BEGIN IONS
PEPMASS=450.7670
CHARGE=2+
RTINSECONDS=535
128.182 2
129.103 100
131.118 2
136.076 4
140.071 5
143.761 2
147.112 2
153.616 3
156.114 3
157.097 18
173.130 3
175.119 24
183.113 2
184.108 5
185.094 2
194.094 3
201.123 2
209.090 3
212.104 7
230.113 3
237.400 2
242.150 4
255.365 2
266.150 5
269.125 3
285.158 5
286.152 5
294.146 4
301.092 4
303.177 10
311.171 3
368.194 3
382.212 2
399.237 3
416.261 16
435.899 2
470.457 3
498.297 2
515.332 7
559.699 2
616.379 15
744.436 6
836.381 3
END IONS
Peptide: GVQTVLQR
Certainty: 99%
Modifications: none; Chemical formula: C38H69N13O12; Mass error: +0.6 ppm; Stretches of unproven order: G1-V2
Assignments:
175.119	y1
303.177	y2
416.261	y3
515.332	y4
616.379	y5
744.436	y6
157.097	b2
285.158	b3
286.152	y2-NH3
399.237	y3-NH3
368.194	b4-H2O
129.103	a2
173.130	internal-TV-CO
183.113	internal-TV-H2O
201.123	internal-TV
212.104	internal-QT-H2O
230.113	internal-QT
242.150	internal-LQ

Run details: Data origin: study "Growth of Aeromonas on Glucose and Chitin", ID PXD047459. Organisms in this study: Aeromonas bestiarum and Aeromonas rivuli. The sample: strain: DSM 13956; material: culture supernatant (secretome); medium: M9 minimal medium with amorphous chitin 0.5 g/L. Protease for the digest: trypsin. Spectra from Q Exactive HF, fragmentation method HCD.